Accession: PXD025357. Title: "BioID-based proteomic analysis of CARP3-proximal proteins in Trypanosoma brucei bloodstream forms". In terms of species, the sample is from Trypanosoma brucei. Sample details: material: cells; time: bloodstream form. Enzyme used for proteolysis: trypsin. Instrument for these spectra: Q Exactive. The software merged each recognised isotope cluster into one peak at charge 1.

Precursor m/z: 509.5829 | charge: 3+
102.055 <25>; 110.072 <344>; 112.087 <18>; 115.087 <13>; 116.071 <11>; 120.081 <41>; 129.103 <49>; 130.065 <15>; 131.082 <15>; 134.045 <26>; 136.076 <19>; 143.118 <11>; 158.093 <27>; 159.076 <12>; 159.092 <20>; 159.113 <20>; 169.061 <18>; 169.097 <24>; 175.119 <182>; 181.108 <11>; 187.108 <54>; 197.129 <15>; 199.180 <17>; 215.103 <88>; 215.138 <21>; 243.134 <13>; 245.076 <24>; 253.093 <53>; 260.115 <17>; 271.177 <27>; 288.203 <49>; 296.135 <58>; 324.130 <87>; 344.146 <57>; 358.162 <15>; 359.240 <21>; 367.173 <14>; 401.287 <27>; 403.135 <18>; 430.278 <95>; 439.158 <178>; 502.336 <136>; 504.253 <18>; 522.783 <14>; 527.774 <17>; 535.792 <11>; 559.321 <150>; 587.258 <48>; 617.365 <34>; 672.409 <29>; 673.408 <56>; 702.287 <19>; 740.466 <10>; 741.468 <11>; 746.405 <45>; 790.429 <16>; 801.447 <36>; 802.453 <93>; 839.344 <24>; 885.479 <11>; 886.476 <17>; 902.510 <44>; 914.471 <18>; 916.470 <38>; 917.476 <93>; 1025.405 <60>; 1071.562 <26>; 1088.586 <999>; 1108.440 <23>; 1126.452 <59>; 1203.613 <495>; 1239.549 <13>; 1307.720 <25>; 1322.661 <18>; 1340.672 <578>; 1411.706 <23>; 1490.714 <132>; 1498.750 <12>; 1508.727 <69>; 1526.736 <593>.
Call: (fo)-SAHDWREDTLIR
Estimated probability: 0.80
Next best: S(fo)AHDWREDTLIR (0.05)
The peaks do not settle the modification site.
Protein: Acetyl-CoA carboxylase, putative (Tb08.10K10.720, Q57YR7)
Protein positions: 1143-1154
Protein's organism: Trypanosoma brucei
Matched peaks under the best match:
m/z 102.055: immonium E
m/z 110.072: immonium H
m/z 112.087: immonium R-17
m/z 158.093: y1-17
m/z 159.076: a2
m/z 159.092: immonium W
m/z 169.061: b2-18
m/z 175.119: y1
m/z 197.129: internal TL-18
m/z 215.138: internal TL
m/z 245.076: internal ED
m/z 253.093: internal HD
m/z 271.177: y2-17
m/z 288.203: y2
m/z 296.135: a3
m/z 324.130: b3
m/z 401.287: y3
m/z 439.158: b4
m/z 502.336: y4
m/z 535.792: y8-18^2+
m/z 587.258: internal DWRE
m/z 617.365: y5
m/z 746.405: y6
m/z 885.479: y7-17
m/z 902.510: y7
m/z 1025.405: b8
m/z 1071.562: y8-17
m/z 1088.586: y8
m/z 1108.440: b9-18
m/z 1126.452: b9
m/z 1203.613: y9
m/z 1239.549: b10
m/z 1322.661: y10-18
m/z 1340.672: y10
m/z 1411.706: y11
m/z 1526.736: precursor